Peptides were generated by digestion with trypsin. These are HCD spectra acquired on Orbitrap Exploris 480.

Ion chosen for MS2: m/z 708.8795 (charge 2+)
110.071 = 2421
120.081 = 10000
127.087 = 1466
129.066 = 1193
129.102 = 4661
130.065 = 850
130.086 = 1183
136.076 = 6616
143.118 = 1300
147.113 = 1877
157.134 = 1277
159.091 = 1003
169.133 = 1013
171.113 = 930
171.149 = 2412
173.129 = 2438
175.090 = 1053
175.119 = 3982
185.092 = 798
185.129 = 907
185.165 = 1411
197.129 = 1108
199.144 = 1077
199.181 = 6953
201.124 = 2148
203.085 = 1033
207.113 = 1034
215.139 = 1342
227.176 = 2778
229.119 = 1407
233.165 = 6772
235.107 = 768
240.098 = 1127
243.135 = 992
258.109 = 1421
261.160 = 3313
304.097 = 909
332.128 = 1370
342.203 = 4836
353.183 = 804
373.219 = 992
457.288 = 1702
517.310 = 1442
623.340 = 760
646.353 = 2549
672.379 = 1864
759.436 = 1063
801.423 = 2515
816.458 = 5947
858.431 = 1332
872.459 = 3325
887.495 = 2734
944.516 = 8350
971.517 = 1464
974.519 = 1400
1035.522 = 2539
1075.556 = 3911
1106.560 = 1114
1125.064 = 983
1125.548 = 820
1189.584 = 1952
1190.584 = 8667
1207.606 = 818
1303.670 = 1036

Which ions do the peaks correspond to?
y1 +R = 175.119, y4 +QLT = 517.310, y5 +E = 646.353, y6 +I = 759.436, y7 +G = 816.458, y8 +A = 887.495, y9 +G = 944.516, y10 +M = 1075.556, y11 +D = 1190.584, y12 +L = 1303.670, b2 +IL = 227.176, b3 +D = 342.203, a2 = 199.181, int. DMG = 304.097

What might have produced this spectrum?
ILDMGAGIEQLTR
Probability: 99%

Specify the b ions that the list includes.
b2 and b3.

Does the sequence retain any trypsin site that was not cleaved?
No site was missed.